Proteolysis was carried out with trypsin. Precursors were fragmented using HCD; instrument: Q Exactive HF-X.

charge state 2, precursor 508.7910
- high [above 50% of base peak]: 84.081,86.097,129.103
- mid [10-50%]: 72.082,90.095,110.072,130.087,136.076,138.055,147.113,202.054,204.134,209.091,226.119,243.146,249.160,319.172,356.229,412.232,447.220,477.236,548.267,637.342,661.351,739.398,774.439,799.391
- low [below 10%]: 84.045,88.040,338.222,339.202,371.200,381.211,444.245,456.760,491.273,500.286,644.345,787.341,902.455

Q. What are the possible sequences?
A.
- NKLLTGADGK (0.99)

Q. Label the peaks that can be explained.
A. 84.081 K-NH3 immonium, 86.097 L/I immonium, 88.040 D immonium, 129.103 y1-H2O, 130.087 y1-NH3, 147.113 y1, 204.134 y2, 226.119 b2-NH3, 243.146 b2, 338.222 b3-H2O, 339.202 b3-NH3, 356.229 b3, 447.220 y5, 548.267 y6, 661.351 y7, 774.439 y8

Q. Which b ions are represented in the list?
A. b2 and b3.

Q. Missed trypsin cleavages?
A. Missed cleavage count: 1; located after K2.

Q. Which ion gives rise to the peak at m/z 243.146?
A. m/z 243.146, ion b2, the first 2 residues (NK), charge 1+.